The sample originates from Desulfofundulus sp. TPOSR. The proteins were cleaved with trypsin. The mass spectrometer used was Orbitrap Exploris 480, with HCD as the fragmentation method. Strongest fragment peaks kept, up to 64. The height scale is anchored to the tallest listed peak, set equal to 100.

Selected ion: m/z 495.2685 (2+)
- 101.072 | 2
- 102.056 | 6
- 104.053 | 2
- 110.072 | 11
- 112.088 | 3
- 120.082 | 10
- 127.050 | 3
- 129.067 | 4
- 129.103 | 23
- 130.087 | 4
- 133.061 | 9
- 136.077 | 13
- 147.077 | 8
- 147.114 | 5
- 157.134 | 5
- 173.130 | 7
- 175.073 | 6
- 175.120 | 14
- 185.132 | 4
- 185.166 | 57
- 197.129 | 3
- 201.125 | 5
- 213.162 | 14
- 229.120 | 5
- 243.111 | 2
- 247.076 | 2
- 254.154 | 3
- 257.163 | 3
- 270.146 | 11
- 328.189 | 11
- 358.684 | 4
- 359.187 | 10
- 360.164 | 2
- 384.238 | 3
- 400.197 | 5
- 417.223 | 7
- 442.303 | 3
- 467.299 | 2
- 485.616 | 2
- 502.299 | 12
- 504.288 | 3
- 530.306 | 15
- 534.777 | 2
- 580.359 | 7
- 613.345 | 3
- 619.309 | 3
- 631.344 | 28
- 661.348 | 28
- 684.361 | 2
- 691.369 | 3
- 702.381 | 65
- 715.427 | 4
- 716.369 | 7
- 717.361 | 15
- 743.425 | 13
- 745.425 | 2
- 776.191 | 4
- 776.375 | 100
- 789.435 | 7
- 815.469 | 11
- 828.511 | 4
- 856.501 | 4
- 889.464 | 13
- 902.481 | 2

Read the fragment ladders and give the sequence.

Precursor at m/z 495.2685 and 2+, hence neutral mass 988.522 Da.

The y series goes from the C-terminus, and its starting value is water plus a proton (19.018):
y1 175.120: +156.102 = R
y? 502.299: +327.179 = an unassigned stretch
y? 631.344: +129.045 = E
y? 702.381: +71.037 = A
y? 815.469: +113.088 = L/I
From: last y ion; to: whole peptide (MH+); difference: 174.06 = a gap consistent with A + C, or S + S

That gives [gap 174.06]LAE[gap 327.179]R; these steps do not settle the rest. L is written for L/I.

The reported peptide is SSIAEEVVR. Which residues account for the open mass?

SS accounts for the 174.06 gap (calc. 174.064).
EVV accounts for the 327.179 gap (calc. 327.179).
Whole peptide: calculated 988.519 Da, measured 988.522.

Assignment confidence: 0.99
Identified fragments:
| m/z | ion |
|---|---|
| 175.120 | y1 |
| 502.299 | y4 |
| 631.344 | y5 |
| 702.381 | y6 |
| 815.469 | y7 |
| 175.073 | b2 |
| 257.163 | y2-NH3 |
| 684.361 | y6-H2O |
| 270.146 | b3-H2O |
| 147.077 | a2 |
| 328.189 | internal-EVV |
| 102.056 | imm(E) |
| 112.088 | imm(R-NH3) |